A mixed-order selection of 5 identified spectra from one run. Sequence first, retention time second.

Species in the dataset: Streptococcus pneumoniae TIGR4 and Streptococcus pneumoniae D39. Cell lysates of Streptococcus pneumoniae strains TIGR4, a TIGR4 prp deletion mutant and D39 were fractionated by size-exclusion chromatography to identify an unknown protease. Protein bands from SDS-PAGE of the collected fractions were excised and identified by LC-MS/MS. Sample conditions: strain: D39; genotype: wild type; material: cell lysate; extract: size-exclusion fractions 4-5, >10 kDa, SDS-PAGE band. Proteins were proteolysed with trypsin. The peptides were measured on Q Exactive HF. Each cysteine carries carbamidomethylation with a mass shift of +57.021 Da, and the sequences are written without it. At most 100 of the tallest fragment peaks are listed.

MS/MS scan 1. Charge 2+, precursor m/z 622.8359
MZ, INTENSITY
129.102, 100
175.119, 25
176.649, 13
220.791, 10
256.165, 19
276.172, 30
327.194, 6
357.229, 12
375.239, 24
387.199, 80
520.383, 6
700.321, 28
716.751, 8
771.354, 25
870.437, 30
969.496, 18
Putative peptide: FKVVAPTDPDR
Posterior probability: 99%
Peak annotations:
387.199 → y3
870.437 → y8
276.172 → b2
700.321 → y6
175.119 → y1
771.354 → y7
375.239 → b3
969.496 → y9
357.229 → b3-18
Eluted at 49.5 min

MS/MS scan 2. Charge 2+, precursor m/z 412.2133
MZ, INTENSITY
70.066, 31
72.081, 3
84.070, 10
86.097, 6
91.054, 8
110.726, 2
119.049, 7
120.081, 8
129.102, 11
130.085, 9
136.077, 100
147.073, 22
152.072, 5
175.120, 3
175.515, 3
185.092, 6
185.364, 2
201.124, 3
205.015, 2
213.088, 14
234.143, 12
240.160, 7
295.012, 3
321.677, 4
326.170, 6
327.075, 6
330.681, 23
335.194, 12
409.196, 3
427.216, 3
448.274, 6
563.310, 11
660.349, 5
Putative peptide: YPDLTSK
Posterior probability: 99%
Peak annotations:
136.077 → imm. Y
70.066 → imm. P
330.681 → y6^2
213.088 → PD internal
335.194 → y3
234.143 → y2
563.310 → y5
129.102 → y1-18
130.085 → y1-17
326.170 → PDL internal
86.097 → imm. L/I
185.092 → PD-28 internal
448.274 → y4
660.349 → y6
321.677 → y6-18^2
427.216 → PDLT internal
Eluted at 43.1 min

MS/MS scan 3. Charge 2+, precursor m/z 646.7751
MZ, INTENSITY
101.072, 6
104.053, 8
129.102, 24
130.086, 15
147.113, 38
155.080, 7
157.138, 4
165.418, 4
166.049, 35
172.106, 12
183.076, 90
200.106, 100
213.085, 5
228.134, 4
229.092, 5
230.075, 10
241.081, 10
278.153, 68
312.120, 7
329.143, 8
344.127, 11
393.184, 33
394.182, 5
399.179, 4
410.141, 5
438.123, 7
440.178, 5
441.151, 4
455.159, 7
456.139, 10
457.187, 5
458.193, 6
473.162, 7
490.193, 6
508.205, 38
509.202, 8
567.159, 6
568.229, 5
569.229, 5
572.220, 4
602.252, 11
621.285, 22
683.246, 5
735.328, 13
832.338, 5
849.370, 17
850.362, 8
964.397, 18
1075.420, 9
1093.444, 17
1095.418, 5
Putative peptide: AQEDNNLDDMK
Posterior probability: 99%
Peak annotations:
200.106 → b2
183.076 → b2-17
278.153 → y2
508.205 → y4
147.113 → y1
393.184 → y3
129.102 → y1-18
621.285 → y5
964.397 → y8
1093.444 → y9
849.370 → y7
130.086 → y1-17
735.328 → y6
172.106 → a2
602.252 → y10-18^2
230.075 → DN internal
1075.420 → y9-18
104.053 → imm. M
329.143 → b3
312.120 → b3-17
473.162 → EDNN internal
101.072 → imm. Q
490.193 → y4-18
832.338 → y7-17
229.092 → NN internal
228.134 → NL internal
Eluted at 22.3 min

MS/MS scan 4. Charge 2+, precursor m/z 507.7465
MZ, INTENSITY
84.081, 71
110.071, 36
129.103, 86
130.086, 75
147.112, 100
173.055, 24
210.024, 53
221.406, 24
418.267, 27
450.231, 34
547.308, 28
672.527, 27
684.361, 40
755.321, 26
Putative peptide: DGGTHETGLK
Posterior probability: 99%
Peak annotations:
147.112 → y1
129.103 → y1-18
130.086 → y1-17
84.081 → imm. K-17
684.361 → y6
110.071 → imm. H
450.231 → y9^2
547.308 → y5
418.267 → y4
173.055 → b2
Eluted at 15.7 min

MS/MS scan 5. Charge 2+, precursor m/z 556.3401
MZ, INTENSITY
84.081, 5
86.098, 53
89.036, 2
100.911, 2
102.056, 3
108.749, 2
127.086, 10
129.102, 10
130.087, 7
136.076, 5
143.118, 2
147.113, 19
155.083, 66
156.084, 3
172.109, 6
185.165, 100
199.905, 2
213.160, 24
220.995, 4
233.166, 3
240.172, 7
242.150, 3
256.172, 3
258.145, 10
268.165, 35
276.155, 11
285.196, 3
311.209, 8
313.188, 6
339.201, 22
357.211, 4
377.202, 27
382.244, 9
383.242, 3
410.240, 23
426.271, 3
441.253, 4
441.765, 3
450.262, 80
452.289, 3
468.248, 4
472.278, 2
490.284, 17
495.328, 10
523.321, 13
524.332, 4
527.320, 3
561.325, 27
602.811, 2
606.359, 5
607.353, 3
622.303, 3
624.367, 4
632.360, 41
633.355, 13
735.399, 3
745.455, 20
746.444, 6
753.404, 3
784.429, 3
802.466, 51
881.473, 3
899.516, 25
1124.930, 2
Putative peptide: VLPGLAALTEK
Posterior probability: 99%
Peak annotations:
185.165 → a2
450.262 → y9^2
155.083 → PG internal
86.098 → imm. L/I
802.466 → y8
632.360 → y6
268.165 → LPG internal
561.325 → y5
377.202 → y3
899.516 → y9
213.160 → b2
410.240 → PGLAA internal
339.201 → PGLA internal
147.113 → y1
490.284 → y4
523.321 → PGLAAL internal
276.155 → y2
258.145 → y2-18
129.102 → y1-18
127.086 → PG-28 internal
130.087 → y1-17
313.188 → GLAA internal
84.081 → imm. K-17
441.253 → y9-18^2
357.211 → AALT internal
102.056 → imm. E
242.150 → GLA internal
472.278 → y4-18
Eluted at 70.9 min